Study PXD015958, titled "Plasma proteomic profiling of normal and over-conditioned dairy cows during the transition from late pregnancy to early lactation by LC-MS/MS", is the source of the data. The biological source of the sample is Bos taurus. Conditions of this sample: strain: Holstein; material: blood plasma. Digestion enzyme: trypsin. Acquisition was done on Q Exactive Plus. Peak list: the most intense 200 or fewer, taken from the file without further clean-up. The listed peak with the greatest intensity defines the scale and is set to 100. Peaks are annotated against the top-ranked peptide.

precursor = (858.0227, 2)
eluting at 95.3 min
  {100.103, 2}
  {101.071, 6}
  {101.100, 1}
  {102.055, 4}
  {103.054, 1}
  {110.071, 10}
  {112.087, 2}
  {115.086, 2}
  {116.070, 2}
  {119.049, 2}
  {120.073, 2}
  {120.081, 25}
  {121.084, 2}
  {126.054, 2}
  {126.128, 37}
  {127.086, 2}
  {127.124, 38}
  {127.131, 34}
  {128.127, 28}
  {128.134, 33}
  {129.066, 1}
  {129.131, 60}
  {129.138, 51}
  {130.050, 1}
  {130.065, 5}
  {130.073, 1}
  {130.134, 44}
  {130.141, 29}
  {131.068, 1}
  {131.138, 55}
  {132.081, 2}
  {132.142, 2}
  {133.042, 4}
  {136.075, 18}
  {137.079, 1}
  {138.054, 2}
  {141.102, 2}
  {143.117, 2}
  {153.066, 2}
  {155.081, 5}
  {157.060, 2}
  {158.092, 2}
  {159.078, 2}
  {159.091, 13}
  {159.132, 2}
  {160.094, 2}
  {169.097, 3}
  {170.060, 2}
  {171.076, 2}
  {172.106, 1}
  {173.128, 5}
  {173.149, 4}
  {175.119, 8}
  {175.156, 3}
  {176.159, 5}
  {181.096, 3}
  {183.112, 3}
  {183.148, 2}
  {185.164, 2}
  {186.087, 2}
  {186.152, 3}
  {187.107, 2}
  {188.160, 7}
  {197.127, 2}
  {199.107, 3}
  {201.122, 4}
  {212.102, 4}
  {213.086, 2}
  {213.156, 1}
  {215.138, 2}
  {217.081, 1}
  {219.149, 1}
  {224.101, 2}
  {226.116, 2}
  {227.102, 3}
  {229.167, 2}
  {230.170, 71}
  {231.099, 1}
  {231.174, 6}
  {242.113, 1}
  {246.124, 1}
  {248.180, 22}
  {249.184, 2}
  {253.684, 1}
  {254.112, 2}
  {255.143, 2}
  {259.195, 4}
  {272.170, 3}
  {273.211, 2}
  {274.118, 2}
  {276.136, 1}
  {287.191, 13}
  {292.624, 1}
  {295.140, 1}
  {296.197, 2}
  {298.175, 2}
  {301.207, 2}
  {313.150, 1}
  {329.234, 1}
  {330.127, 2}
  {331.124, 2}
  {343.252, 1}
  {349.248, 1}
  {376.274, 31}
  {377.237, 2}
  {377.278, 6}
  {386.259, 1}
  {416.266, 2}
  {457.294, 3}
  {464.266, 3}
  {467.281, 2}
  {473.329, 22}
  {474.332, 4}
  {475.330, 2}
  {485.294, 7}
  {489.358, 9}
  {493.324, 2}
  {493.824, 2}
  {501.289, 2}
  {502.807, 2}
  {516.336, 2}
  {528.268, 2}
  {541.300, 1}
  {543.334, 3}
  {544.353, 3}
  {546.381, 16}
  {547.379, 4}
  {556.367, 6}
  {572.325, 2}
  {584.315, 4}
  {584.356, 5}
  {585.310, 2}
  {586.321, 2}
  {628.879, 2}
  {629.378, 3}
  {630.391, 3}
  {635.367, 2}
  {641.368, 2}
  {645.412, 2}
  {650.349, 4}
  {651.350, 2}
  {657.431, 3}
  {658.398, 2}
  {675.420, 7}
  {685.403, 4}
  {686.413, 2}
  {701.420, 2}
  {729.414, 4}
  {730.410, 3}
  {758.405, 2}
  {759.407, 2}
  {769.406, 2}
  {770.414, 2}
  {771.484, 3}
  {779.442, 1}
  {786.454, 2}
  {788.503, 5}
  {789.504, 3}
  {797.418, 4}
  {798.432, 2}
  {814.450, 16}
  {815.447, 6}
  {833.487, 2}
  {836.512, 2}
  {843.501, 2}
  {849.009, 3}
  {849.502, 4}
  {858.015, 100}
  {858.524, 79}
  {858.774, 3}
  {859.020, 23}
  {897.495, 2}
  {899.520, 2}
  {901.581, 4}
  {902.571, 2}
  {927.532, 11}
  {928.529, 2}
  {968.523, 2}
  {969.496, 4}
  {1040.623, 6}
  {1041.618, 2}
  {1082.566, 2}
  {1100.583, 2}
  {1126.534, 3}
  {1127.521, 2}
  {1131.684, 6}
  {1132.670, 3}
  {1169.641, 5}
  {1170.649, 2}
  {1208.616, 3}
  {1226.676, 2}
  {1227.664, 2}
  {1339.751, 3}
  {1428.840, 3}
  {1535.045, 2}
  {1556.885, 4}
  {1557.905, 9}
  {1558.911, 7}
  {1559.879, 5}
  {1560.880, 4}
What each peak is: 102.055 imm(E), 126.128 tag reporter, 127.124 tag reporter, 127.131 tag reporter, 128.127 tag reporter, 128.134 tag reporter, 129.131 tag reporter, 129.138 tag reporter, 130.134 tag reporter, 130.141 tag reporter, 131.138 tag reporter, 132.142 tag reporter M+1, 230.170 tag ion, 231.174 tag ion M+1, 259.195 a1, 287.191 b1, 298.175 int(PTV), 376.274 y1, 377.278 y1 M+1, 457.294 a3, 467.281 b3-H2O, 485.294 b3, 489.358 y2, 528.268 int(PTVTE), 546.381 y3, 556.367 a4, 584.356 b4, 658.398 y4-NH3, 675.420 y4, 685.403 b5, 771.484 y5-NH3, 786.454 a6, 788.503 y5, 789.504 y5 M+1, 814.450 b6, 815.447 b6 M+1, 849.009 p-H2O^2, 849.502 p-NH3^2, 858.015 p^2, 858.524 p^2 M+1, 859.020 p^2 M+2, 901.581 y6, 927.532 b7, 928.529 b7 M+1, 1040.623 b8, 1041.618 b8 M+1, 1131.684 y8, 1169.641 b9, 1170.649 b9 M+1, 1226.676 b10, 1339.751 b11, 1428.840 y11
Best candidate: [+229.1629]-GPTVTEILEGLK[+229.1629]
Reliability: almost certain, 99%
Modified residues: a TMT 6/10/11-plex tag on the N-terminus and a TMT 6/10/11-plex tag on K12 | Elemental formula: C72[13C]8H137N15[15N]2O23 | Calculated monoisotopic mass: 1714.0282 Da | Precursor error: +1.5 ppm | Intensity explained: 66% | Cleavages seen: 10 of 11 | Neutral mass: 1714.031 Da